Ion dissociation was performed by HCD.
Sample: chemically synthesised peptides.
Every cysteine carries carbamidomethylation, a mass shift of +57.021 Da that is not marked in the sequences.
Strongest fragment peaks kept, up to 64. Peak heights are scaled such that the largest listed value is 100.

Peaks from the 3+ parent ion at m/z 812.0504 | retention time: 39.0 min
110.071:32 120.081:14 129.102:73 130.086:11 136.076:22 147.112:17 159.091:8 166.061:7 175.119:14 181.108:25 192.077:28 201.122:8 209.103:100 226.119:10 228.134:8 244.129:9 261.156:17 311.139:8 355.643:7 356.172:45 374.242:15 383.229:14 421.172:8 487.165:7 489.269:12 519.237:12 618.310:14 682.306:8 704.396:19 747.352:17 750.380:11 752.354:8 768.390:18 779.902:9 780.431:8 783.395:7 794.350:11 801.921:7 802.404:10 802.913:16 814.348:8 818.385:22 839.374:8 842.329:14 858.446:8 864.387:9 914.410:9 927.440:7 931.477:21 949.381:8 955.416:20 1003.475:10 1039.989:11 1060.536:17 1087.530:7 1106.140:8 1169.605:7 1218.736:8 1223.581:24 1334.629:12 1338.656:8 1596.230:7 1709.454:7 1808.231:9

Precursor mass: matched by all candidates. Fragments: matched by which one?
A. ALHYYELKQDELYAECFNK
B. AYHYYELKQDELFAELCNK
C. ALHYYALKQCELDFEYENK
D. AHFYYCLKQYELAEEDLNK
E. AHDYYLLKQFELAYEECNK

Candidate D: AHFYYCLKQYELAEEDLNK. b and y ions with a match: 2 for A, 2 for B, 3 for C, 17 for D and 4 for E.

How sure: confident
Peak annotations:
ion	m/z
imm(H)	110.071
imm(F)	120.081
y1-H2O	129.102
y1-NH3	130.086
imm(Y)	136.076
y1	147.112
a2	181.108
b2	209.103
internal LN	228.134
y2-NH3	244.129
y2	261.156
internal FY	311.139
b3	356.172
y3	374.242
internal QYE	421.172
internal YYC	487.165
y4	489.269
b4	519.237
y5	618.310
b5	682.306
y6	747.352
b11(2+)	752.354
y7	818.385
b6	842.329
y8	931.477
b7	955.416
y16(2+)	1039.989
y10	1223.581
y11-NH3	1334.629